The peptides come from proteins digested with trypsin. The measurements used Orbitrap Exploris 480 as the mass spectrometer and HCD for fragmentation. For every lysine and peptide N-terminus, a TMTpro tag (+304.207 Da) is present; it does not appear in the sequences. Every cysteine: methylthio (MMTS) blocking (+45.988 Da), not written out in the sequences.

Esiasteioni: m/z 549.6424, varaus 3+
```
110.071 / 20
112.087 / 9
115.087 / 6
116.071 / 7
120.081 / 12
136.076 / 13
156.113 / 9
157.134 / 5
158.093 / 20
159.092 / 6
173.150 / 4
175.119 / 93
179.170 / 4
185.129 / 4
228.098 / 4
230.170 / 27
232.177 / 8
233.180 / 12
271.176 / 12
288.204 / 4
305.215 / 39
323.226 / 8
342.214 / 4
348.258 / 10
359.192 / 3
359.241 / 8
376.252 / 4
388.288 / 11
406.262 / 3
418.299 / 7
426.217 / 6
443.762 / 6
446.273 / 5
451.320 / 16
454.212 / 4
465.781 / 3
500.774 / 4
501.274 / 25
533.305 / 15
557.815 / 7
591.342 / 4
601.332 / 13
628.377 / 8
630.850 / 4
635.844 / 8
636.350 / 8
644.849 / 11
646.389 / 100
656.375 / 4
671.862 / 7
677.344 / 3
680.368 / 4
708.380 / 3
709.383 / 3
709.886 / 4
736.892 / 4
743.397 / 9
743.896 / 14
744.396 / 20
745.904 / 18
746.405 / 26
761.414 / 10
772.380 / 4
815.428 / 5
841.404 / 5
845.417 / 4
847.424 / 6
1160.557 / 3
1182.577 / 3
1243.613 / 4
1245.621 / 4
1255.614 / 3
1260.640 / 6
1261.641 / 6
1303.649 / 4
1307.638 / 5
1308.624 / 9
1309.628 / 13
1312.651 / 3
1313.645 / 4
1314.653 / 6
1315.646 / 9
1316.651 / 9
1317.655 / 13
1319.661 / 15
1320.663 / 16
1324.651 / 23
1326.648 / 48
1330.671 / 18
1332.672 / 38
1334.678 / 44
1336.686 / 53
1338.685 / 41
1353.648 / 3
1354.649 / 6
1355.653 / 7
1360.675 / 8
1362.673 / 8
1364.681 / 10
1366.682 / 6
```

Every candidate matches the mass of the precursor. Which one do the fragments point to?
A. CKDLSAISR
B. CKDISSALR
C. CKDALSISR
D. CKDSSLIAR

B, namely CKDISSALR.

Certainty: 0.99
Identified fragments:
175.119,y1
288.204,y2
359.241,y3
446.273,y4
533.305,y5
646.389,y6
761.414,y7
454.212,b1
443.762,b2^2
501.274,b3^2
557.815,b4^2
601.332,b5^2
644.849,b6^2
680.368,b7^2
158.093,y1-NH3
271.176,y2-NH3
342.214,y3-NH3
628.377,y6-H2O
744.396,y7-NH3
635.844,b6-H2O^2
426.217,a1
359.192,internal-ISSA
112.087,imm R-NH3
305.215,tag ion
636.350,b6-H2O^2+i